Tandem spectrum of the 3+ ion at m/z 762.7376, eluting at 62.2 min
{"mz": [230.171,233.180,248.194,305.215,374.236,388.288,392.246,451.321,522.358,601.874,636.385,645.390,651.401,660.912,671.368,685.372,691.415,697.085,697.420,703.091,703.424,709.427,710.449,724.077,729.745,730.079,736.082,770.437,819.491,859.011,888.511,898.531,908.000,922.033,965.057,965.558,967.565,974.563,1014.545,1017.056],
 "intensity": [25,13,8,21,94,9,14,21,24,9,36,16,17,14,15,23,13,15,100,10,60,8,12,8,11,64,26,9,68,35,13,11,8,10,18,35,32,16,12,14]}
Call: [TMTpro]-S[Phospho]PAEVK[TMTpro]S[Phospho]PAEAK[TMTpro]
Estimated probability: 99%
PTMs: a TMTpro tag on the N-terminus, phosphorylation on S1, a TMTpro tag on K6, phosphorylation on S7 and a TMTpro tag on K12
Theoretical neutral mass: 2285.1891 Da
Precursor mass error: +0.8 ppm
Backbone bonds with an ion: 5 of 11
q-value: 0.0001
From protein: Neurofilament heavy polypeptide (Nefh, P19246)
Position in protein: 697-708
Taxon: Mus musculus
Assigned peaks: 451.321 y(1), 522.358 y(2), 651.401 y(3), 819.491 y(5), 908.000 y(11)^2, 888.511 y(6)-98, 660.912 y(7)-98^2, 710.449 y(8)-98^2, 859.011 y(11)-98^2, 671.368 b(4)-98, 770.437 b(5)-98, 601.874 b(6)-98^2, 685.372 b(7)-98^2, 730.079 parent-98^3, 305.215 cleaved tag

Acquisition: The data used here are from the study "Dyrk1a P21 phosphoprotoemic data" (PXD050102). The sample was sourced from Mus musculus. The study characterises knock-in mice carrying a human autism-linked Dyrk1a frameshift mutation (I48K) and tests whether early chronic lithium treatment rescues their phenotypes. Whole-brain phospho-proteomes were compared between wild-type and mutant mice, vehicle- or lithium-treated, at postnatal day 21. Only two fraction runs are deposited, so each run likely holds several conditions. The proteins were cleaved with trypsin. Mass spectrometer Orbitrap Fusion, fragmentation HCD.